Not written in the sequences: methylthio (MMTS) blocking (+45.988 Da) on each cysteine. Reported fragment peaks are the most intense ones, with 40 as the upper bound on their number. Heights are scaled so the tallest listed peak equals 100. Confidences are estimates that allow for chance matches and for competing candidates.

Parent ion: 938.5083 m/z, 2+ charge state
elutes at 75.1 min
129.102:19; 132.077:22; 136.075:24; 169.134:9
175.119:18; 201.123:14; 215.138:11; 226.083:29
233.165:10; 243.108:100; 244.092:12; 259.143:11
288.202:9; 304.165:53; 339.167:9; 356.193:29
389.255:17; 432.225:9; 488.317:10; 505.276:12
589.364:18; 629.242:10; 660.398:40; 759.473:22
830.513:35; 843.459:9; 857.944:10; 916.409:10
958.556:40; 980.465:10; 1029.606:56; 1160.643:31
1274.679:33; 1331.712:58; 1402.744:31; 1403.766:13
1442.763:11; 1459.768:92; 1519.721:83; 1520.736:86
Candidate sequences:
- VGFIGAGNMAQAVATSLIR, probability 99%
Elemental formula: C82H138N24O24S; Calculated mass: 1875.0037 Da; Precursor mass error: -0.9 ppm; Protein: Pyrroline-5-carboxylate reductase (LOC103505866, A0A1S3CV63); Residues: 66-84; Organism: Diaphorina citri
What each peak is:
243.108  int. AGN
1459.768  y15
1331.712  y13
1029.606  y10
304.165  b3
958.556  y9
660.398  y6
830.513  y8
1274.679  y12
1402.744  y14
1160.643  y11
759.473  y7
129.102  a2
589.364  y5
175.119  y1
201.123  int. SL
488.317  y4
288.202  y2

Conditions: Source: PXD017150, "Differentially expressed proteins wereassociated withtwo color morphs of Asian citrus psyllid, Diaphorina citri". Derived from Diaphorina citri. Whole psyllids cryoground, TCA/acetone precipitation, urea/TEAB resuspension, DTT reduction, MMTS alkylation, trypsin digestion, MCX SPE cleanup; LC-MS/MS on a Q Exactive. The protein sample was treated with trypsin for digestion. The instrument used was Q Exactive.